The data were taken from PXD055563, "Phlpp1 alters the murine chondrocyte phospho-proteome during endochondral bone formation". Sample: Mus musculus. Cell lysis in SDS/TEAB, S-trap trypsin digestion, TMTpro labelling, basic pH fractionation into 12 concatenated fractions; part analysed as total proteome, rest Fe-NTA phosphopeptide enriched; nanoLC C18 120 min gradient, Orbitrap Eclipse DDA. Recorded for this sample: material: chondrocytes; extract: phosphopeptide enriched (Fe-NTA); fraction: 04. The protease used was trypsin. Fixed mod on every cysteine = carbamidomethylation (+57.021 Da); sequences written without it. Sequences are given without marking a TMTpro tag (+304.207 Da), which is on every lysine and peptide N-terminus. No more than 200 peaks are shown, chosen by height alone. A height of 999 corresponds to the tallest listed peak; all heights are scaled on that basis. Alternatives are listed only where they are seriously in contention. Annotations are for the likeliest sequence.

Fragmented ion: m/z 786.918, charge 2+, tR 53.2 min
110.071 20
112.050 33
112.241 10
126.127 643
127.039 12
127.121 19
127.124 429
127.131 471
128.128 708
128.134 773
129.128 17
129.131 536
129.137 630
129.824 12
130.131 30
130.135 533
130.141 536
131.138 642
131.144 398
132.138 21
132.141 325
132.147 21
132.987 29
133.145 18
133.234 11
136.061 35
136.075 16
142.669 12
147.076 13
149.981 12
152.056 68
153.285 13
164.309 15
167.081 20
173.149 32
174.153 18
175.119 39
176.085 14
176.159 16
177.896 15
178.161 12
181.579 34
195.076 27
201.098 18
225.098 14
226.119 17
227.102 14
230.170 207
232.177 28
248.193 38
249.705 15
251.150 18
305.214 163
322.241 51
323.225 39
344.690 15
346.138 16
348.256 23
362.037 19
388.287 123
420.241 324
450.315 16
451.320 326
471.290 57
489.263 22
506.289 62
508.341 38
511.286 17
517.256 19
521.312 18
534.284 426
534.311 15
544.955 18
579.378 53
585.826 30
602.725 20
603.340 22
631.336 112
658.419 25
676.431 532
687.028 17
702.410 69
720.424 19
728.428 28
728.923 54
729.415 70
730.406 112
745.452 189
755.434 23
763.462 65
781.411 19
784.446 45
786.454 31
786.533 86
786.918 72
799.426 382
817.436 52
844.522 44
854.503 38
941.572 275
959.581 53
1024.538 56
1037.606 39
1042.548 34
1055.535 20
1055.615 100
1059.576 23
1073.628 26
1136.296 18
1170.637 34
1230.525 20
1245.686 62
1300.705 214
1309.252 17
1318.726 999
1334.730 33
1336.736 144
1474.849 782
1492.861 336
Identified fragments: [(451.320, "y1 +K"), (579.378, "y2 +Q"), (676.431, "y3 +P"), (420.241, "b1 +D"), (534.284, "b2 +N"), (631.336, "b3 +P"), (730.406, "b4 +V"), (658.419, "y3-H2O"), (745.452, "y4-H3PO4"), (844.522, "y5-H3PO4"), (941.572, "y6-H3PO4"), (471.290, "y6-H3PO4 2+"), (1055.615, "y7-H3PO4"), (517.256, "b2-NH3"), (799.426, "b5-H3PO4"), (1024.538, "b7-H3PO4"), (506.289, "a2"), (603.340, "a3"), (702.410, "a4"), (786.918, "prec 2+"), (305.214, "intact tag"), (126.127, "reporter ion"), (127.121, "reporter ion"), (127.124, "reporter ion"), (127.131, "reporter ion"), (128.128, "reporter ion"), (128.134, "reporter ion"), (129.128, "reporter ion"), (129.131, "reporter ion"), (129.137, "reporter ion"), (130.131, "reporter ion"), (130.135, "reporter ion"), (130.141, "reporter ion"), (131.138, "reporter ion"), (131.144, "reporter ion"), (132.138, "reporter ion"), (132.141, "reporter ion"), (132.147, "reporter ion"), (133.145, "reporter ion")]
Best candidate: DNPVS(ph)PQK (0.99)
Modifications: phosphorylation on S5; Formula: C53[13C]14H112N13[15N]4O23P; Explained intensity: 68%; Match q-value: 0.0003; Order not shown by the fragments: none